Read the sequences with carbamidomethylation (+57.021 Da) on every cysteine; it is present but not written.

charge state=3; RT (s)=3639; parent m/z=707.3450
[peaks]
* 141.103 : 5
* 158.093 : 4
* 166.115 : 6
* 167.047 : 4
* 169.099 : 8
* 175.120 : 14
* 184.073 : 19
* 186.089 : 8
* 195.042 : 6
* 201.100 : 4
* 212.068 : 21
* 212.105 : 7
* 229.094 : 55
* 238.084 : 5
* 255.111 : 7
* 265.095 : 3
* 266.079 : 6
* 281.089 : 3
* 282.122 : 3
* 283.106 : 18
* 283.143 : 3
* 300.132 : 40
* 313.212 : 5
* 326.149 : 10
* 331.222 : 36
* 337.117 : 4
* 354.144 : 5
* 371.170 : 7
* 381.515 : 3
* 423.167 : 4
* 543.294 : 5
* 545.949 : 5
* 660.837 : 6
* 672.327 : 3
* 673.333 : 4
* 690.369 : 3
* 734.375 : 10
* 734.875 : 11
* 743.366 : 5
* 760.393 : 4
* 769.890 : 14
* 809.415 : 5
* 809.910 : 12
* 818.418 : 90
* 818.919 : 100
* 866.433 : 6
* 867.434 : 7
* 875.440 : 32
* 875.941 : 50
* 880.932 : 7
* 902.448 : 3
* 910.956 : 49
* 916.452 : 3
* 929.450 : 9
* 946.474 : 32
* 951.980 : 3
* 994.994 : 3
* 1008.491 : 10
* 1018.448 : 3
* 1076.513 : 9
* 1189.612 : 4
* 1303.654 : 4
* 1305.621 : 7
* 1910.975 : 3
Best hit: NNAANPAFNLFWAGWDRR
Est. probability: 99%
Error: -0.2 ppm; Bonds covered: 11 of 17; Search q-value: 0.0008; Protein match: Protease 1 (P15636); Precursor neutral mass: 2119.013 Da; Order not fixed by the main ion series: N9-F11, A13-D16
Assignments: 818.919 y13 2+ isotope | 818.418 y13 2+ | 229.094 b2 | 875.941 y14 2+ isotope | 910.956 y15 2+ | 300.132 b3 | 331.222 y2 | 946.474 y7 | 875.440 y14 2+ | 212.068 b2-NH3 | 283.106 b3-NH3 | 175.120 y1 | 769.890 y12 2+ | 809.910 y13-NH3 2+ | 734.875 y11 2+ isotope | 734.375 y11 2+ | 1076.513 y8-NH3 | 929.450 y7-NH3 | 169.099 internal PA | 186.089 internal NA | 371.170 b4 | 212.105 internal NP | 660.837 y10 2+ | 166.115 y2 2+ | 866.433 y14-H2O 2+ | 543.294 internal PAFNL | 313.212 y2-H2O | 141.103 internal PA-CO | 809.415 y13-H2O 2+ | 354.144 b4-NH3 | 743.366 y6-NH3 | 201.100 a2 | 158.093 y1-NH3 | 760.393 y6 | 994.994 y17-NH3 2+ | 672.327 y5-NH3 | 902.448 y15-NH3 2+ | 690.369 internal PAFNLF | 282.122 b3-H2O | 283.143 internal ANP

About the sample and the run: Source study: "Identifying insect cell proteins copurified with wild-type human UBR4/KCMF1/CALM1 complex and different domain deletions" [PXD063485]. The origin of the sample is Trichoplusia ni. The sample: strain: High Five cells; material: purified recombinant human UBR4/KCMF1/CALM1 complex with copurified insect proteins; extract: HisTrap affinity and size-exclusion purification. Digestion was done with trypsin. Fragment spectra were generated by HCD and measured on Orbitrap Exploris 480.